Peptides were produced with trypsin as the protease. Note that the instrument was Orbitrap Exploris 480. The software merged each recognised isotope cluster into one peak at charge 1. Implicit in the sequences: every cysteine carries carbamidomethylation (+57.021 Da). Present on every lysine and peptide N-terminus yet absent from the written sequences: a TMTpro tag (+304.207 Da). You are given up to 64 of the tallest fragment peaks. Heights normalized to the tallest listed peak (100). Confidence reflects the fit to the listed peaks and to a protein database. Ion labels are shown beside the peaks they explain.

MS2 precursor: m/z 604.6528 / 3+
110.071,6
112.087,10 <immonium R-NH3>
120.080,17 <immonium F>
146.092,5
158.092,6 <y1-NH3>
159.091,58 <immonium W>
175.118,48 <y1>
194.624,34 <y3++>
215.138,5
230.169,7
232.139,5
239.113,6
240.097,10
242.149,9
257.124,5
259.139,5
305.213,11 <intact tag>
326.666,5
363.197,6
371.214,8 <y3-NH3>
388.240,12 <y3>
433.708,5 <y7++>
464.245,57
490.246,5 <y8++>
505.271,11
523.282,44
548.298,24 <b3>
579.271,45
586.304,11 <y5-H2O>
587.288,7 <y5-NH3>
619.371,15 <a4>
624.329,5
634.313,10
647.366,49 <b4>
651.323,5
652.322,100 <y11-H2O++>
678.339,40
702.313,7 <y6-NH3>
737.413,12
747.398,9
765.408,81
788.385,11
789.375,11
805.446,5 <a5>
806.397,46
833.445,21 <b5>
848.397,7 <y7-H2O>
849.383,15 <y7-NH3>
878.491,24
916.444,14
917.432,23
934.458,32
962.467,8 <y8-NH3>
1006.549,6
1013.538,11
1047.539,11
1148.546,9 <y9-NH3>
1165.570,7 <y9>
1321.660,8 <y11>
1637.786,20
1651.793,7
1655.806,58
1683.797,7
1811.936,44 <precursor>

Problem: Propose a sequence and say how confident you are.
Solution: {"GEGVWLFDTDGRR": 0.99}